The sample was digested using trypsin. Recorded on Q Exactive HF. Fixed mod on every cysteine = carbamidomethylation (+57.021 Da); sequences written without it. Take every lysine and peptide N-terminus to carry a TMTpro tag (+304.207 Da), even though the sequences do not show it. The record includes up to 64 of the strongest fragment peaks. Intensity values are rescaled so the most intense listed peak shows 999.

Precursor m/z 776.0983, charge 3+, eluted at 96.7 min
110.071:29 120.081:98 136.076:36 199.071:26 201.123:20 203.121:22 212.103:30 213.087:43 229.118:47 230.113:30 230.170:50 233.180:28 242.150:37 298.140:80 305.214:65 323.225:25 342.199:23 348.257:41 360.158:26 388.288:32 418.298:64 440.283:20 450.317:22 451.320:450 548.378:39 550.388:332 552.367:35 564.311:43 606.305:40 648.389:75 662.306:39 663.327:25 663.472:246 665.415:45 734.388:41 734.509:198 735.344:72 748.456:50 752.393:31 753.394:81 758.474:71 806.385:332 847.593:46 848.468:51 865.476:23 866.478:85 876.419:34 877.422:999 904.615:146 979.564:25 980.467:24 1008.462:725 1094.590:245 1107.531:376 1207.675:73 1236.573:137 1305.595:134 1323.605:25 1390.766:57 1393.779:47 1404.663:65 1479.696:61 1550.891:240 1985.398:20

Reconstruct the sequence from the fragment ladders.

Precursor: m/z 776.0983; charge: 3+; neutral mass: 2325.273 Da.

From the C-terminus, the y series, with water plus one proton (19.018) as its origin:
y1 451.320: +432.302 = K(+304.21)
y2 550.388: +99.068 = V
y3 663.472: +113.084 = L/I
y4 734.509: +71.037 = A
y5 847.593: +113.084 = L/I
y6 904.615: +57.022 = G
Spacing between the final y ion and MH+: 1421.67 = a gap of unknown composition

The b ions, taken from the N-terminus, build up from a proton (1.007):
b ion 606.305: +605.298 = a gap that could be D + W, after taking off the terminal +304.21
b ion 735.344: +129.039 = E
b ion 806.385: +71.041 = A
b ion 877.422: +71.037 = A
b ion 1008.462: +131.040 = M
b ion 1107.531: +99.069 = V
b ion 1236.573: +129.042 = E
b ion 1323.605: +87.032 = S
b ion 1479.696: +156.091 = a gap that could be R, or G + V

The complement of y 904.615 lies 99.07 from b 1323.605: V

Result: [605.298]EAAMVESVGLALVK, incomplete where a mass is shown. Leu and Ile weigh the same, so both are written L.

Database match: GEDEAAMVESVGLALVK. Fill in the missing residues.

605.298 Da is [+304.2071]-GED, whose residues add up to 605.298.
Calculated mass 2325.275 Da; observed 2325.273 Da.

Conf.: firm, 99%
Identified fragments:
451.320 y1
550.388 y2
663.472 y3
734.509 y4
847.593 y5
904.615 y6
606.305 b3
735.344 b4
806.385 b5
877.422 b6
1008.462 b7
1107.531 b8
1236.573 b9
1323.605 b10
1479.696 b12
1305.595 b10-18
1404.663 b11-18
980.467 a7
201.123 int(VE-28)
229.118 int(VE)
242.150 int(GLA)
360.158 int(MVE)
305.214 whole tag